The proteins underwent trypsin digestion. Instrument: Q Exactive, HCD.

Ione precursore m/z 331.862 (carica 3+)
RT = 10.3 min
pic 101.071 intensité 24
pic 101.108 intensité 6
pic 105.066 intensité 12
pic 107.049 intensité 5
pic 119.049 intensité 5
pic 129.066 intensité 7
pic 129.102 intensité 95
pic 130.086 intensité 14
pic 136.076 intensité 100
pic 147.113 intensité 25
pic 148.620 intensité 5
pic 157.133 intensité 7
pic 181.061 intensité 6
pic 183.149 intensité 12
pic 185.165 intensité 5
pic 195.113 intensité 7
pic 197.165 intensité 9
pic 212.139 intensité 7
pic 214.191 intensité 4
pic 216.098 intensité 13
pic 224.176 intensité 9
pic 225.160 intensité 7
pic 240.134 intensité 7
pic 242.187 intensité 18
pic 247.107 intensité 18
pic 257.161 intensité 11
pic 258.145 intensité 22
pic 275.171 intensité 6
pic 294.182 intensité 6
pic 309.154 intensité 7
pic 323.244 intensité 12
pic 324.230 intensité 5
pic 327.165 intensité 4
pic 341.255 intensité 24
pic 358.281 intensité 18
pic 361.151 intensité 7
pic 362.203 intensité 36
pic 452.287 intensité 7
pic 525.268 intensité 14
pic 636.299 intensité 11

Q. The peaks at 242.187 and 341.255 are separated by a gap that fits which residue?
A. For a gap of 99.068, the match is valine (V), with residue mass 99.068.

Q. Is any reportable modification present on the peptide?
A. No reportable modification.

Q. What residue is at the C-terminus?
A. Lysine, written K.

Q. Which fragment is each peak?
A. y(1) +K (147.113), y(2) +Q (275.171), y(3) +S (362.203), y(4) +Y (525.268), y(5)++ +Q (327.165), b(2) +KL (242.187), b(3) +V (341.255), y(1)-H2O (129.102), y(1)-NH3 (130.086), y(2)-H2O (257.161), y(2)-NH3 (258.145), y(5)-NH3 (636.299), b(2)-H2O (224.176), b(2)-NH3 (225.160), b(3)-H2O (323.244), b(3)-NH3 (324.230), b(4)-NH3 (452.287), a(1) (101.108), a(2) (214.191), internal SQ (216.098), Q immonium (101.071), Y immonium (136.076)

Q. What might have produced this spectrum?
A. KLVQYSQK, probability 99%

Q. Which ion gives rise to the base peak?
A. The ion Y immonium accounts for m/z 136.076: the immonium ion of tyrosine.

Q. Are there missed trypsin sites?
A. The enzyme failed to cut after K1, giving a count of 1.

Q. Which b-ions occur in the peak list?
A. b2 and b3.